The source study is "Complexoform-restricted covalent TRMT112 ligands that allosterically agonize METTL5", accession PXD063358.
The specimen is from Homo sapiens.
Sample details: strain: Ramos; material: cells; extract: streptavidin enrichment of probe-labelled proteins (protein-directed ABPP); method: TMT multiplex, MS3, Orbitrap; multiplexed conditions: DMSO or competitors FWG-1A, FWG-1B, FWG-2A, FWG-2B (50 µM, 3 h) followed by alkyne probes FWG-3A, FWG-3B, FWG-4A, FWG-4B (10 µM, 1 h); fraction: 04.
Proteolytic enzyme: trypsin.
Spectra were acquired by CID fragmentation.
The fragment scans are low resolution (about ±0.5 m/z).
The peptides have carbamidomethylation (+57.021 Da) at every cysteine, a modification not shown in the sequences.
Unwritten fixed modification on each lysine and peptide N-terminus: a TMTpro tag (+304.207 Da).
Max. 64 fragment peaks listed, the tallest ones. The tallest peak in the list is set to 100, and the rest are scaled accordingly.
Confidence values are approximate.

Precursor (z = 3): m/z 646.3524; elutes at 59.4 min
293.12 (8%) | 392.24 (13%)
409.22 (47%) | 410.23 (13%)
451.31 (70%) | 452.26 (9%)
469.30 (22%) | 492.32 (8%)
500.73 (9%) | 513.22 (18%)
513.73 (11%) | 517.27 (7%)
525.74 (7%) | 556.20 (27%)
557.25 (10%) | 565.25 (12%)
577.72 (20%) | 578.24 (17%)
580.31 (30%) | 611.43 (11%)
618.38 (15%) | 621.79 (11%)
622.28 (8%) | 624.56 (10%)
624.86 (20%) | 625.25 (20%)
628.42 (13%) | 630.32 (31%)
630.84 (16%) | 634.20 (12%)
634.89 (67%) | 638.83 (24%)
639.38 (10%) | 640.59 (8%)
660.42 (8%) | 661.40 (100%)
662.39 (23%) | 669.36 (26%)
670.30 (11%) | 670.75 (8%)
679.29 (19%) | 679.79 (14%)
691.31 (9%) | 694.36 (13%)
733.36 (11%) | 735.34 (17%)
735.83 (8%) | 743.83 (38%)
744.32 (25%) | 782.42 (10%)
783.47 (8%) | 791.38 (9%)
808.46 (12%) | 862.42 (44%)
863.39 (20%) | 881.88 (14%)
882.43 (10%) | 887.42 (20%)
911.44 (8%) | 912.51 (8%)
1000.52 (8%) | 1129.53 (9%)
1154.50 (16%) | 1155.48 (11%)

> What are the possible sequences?
DQIPELENNEK
How sure: 99%
Not ruled out: none in contention

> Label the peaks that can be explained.
y1 451.31, y2 580.31, y3 694.36, y4 808.46, y5^2 469.30, y6^2 525.74, y8^2 638.83, b3 661.40, b5 887.42, b6 1000.52, b6^2 500.73, b7 1129.53, b7^2 565.25, b8^2 622.28, b9^2 679.29, b10^2 743.83, y4-NH3 791.38, a1 392.24, y1 13C 452.26, b3 13C 662.39

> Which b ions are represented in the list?
b3, b5, b6, b7, b8, b9 and b10.

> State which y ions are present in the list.
y1, y2, y3, y4, y5, y6 and y8.

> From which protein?
Myc proto-oncogene protein (MYC, P01106), residues 394 to 404.